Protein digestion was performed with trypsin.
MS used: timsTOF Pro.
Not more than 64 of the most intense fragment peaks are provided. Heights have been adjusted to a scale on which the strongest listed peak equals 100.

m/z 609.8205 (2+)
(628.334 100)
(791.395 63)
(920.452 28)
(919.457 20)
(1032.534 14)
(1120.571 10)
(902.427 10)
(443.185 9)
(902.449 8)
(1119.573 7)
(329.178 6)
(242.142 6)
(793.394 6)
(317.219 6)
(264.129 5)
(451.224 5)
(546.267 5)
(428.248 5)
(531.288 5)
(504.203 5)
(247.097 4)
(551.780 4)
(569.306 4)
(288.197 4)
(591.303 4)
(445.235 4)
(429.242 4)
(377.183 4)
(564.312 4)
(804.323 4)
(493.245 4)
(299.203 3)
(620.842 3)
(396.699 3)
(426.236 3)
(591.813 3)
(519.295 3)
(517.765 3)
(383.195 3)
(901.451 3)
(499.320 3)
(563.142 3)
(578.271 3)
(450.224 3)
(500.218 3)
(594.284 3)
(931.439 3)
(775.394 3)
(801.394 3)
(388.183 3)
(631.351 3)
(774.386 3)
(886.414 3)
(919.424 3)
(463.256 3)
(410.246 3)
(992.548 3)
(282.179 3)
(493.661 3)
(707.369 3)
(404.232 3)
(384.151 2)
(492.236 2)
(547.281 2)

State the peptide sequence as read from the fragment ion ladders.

Given a precursor m/z of 609.8205 and a charge of 2+, the neutral mass equals 1217.626 Da.

The y-ion series, read from the C-terminus, with a start of 19.018 (water plus a proton):
y2 288.197: +269.179 = a gap consistent with L/I + R
y4 531.288: +243.091 = a gap consistent with D + Q, or E + N, or G + W
y5 628.334: +97.046 = P
y6 791.395: +163.061 = Y
y7 919.457: +128.062 = Q
y8 1032.534: +113.077 = L/I
y9 1119.573: +87.039 = S
Difference between MH+ and the last y ion: 99.06 = V

Series: b; read from: N-terminus; start: a proton (1.007):
b ion 428.248: +427.241 = a stretch that the mass alone does not identify
b ion 591.303: +163.055 = Y
b ion 931.439: +340.136 = a stretch that the mass alone does not identify
Gap between the last b ion and the whole peptide (MH+, less water): 269.18 = a gap consistent with L/I + R

These singly charged ions give only part of the sequence: VSLQYP{243.091}{269.179}. Leu and Ile weigh the same, so both are written L.

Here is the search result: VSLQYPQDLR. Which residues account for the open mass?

- QD: calculated 243.086, observed 243.091
- LR: calculated 269.185, observed 269.179
The peptide's calculated mass is 1217.640 Da.

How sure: almost certain, 99%
Peak labels: 282.179 [b3-18], 288.197 [y2], 329.178 [internal SLQ], 410.246 [b4-18], 428.248 [b4], 451.224 [y7-18^2+], 504.203 [internal YPQD], 531.288 [y4], 551.780 [y9-17^2+], 591.303 [b5], 628.334 [y5], 774.386 [y6-17], 791.395 [y6], 901.451 [y7-18], 902.427 [y7-17], 919.457 [y7], 931.439 [b8], 1032.534 [y8], 1119.573 [y9]